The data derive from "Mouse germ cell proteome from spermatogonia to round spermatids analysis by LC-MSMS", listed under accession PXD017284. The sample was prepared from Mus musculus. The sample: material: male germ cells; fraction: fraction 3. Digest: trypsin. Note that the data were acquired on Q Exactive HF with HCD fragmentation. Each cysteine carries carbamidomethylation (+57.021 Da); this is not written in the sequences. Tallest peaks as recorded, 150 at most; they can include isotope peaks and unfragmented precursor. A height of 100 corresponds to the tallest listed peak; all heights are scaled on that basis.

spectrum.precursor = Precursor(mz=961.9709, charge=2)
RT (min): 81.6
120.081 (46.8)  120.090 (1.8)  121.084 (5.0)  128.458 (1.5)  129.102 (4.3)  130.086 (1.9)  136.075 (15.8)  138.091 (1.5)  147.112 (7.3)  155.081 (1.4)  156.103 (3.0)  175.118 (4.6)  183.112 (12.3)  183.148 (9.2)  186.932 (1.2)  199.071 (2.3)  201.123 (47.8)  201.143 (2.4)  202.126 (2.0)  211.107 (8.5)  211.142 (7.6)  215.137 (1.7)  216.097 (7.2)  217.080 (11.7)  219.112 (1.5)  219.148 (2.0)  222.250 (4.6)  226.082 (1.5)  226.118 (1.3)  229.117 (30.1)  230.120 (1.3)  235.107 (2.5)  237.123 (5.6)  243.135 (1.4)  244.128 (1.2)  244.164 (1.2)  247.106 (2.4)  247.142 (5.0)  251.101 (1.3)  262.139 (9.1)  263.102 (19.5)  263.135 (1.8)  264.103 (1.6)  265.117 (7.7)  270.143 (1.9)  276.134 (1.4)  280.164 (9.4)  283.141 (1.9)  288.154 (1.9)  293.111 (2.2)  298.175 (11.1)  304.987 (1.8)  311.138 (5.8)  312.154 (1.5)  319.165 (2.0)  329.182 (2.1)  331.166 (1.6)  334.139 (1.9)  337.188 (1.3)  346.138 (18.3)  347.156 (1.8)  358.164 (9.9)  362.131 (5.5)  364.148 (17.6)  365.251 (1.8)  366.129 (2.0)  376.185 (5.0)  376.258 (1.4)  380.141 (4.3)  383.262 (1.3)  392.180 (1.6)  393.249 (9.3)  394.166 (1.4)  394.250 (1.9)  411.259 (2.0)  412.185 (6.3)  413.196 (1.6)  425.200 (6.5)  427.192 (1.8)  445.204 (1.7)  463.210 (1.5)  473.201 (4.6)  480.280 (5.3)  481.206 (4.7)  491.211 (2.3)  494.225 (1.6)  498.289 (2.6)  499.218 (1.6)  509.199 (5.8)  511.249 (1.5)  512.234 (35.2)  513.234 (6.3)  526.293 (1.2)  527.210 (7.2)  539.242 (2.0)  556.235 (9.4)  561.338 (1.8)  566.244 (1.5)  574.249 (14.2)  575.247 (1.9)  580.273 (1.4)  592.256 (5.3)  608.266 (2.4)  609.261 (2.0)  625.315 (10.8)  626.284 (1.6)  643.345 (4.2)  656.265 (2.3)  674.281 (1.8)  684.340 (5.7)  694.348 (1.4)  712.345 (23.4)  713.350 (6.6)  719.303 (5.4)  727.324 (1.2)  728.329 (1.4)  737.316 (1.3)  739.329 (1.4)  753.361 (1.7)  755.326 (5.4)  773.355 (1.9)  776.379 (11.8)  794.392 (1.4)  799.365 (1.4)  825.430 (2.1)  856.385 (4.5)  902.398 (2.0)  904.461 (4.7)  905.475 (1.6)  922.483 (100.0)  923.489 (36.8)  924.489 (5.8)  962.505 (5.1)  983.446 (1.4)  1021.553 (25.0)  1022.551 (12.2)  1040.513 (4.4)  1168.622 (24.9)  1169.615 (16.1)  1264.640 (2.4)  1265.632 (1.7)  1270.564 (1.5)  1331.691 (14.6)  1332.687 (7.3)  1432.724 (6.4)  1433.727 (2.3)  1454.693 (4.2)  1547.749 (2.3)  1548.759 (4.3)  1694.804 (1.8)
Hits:
  EVFDTYFVPISISYDK (99%)
Mods: none
Elemental formula: C92H131N17O28
Calculated monoisotopic mass: 1921.9349 Da
Error: -4.0 ppm
Matched intensity: 77%
Bond coverage: 14 of 15
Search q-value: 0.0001
Protein: Dihydroxyacetone phosphate acyltransferase (Gnpat, P98192)
Order taken from the database: E1-V2
Matched peaks:
120.081  immonium F
121.084  immonium F iso1
129.102  y1-H2O
130.086  y1-NH3
136.075  immonium Y
147.112  y1
183.148  int PI-CO
199.071  int DT-H2O
201.123  a2
202.126  a2 iso1
211.107  b2-H2O
211.142  int PI
217.080  int DT
219.148  int VF-CO
229.117  b2
230.120  b2 iso1
235.107  int FD-CO
237.123  int TY-CO
244.128  y2-H2O
247.106  int TY-H2O
247.142  int VF
251.101  int SY
262.139  y2
263.102  int FD
264.103  int FD iso1
265.117  int TY
270.143  int SIS-H2O
280.164  int PIS-H2O
283.141  int YF-CO
288.154  int SIS
298.175  int PIS
311.138  int YF
346.138  int FDT-H2O
362.131  int DTY-H2O
364.148  int FDT
366.129  int SYD
376.185  b3
380.141  int DTY
411.259  int PISI
412.185  int TYF
425.200  y3
473.201  b4-H2O
491.211  b4
494.225  y4-H2O
498.289  int PISIS
511.249  int TYFV
512.234  y4
513.234  y4 iso1
527.210  int FDTY
574.249  b5-H2O
575.247  b5-H2O iso1
592.256  b5
625.315  y5
694.348  y6-H2O
712.345  y6
713.350  y6 iso1
727.324  a6
737.316  b6-H2O
755.326  b6
825.430  y7
902.398  b7
904.461  y8-H2O
922.483  y8
923.489  y8 iso1
924.489  y8 iso2
983.446  b8-H2O
1021.553  y9
1022.551  y9 iso1
1168.622  y10
1331.691  y11
1332.687  y11 iso1
1432.724  y12
1433.727  y12 iso1
1547.749  y13
1548.759  y13 iso1
1694.804  y14